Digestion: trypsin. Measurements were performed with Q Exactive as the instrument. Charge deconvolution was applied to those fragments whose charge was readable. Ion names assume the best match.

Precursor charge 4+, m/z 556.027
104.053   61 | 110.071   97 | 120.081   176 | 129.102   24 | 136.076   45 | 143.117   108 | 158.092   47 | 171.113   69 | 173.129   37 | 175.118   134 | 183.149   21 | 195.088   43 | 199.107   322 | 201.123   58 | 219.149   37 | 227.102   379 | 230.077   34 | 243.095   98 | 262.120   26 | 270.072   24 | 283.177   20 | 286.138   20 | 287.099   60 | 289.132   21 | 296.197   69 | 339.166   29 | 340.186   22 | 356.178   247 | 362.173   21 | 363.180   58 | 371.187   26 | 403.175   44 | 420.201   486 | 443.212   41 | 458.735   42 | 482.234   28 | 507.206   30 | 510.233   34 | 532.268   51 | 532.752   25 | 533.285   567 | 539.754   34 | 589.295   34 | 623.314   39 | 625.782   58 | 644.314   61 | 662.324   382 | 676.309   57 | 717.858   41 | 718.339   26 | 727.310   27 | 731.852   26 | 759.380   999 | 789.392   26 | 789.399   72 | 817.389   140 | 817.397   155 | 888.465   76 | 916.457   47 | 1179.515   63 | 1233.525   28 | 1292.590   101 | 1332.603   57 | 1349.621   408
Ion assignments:
m/z 104.053: Imm-M
m/z 110.071: Imm-H
m/z 120.081: Imm-F
m/z 143.117: a2
m/z 158.092: y1-NH3
m/z 171.113: b2
m/z 175.118: y1
m/z 195.088: internal GH
m/z 199.107: internal PE-CO
m/z 227.102: internal PE
m/z 230.077: internal ND
m/z 262.120: internal FN
m/z 286.138: b3
m/z 287.099: internal NDG
m/z 289.132: y2-NH3
m/z 340.186: internal LPE
m/z 363.180: y3
m/z 371.187: y7-H2O^2
m/z 403.175: y4-NH3
m/z 420.201: y4
m/z 458.735: b9^2
m/z 482.234: a5
m/z 510.233: b5
m/z 532.268: b10^2
m/z 533.285: y5
m/z 589.295: b11^2
m/z 623.314: b6
m/z 644.314: y6-H2O
m/z 662.324: y6
m/z 731.852: b14^2
m/z 759.380: y7
m/z 789.399: a8
m/z 817.397: b8
m/z 888.465: a9
m/z 916.457: b9
m/z 1292.590: b12
m/z 1332.603: b13-NH3
m/z 1349.621: b13
Putative peptide: VADSHLGHVFNDGLPELGGMR, secure
PTMs: none; Formula: C96H149N29O30S; Calculated mass: 2220.0746 Da; Cleavages seen: 16 of 20; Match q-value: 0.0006; Precursor neutral mass: 2220.079 Da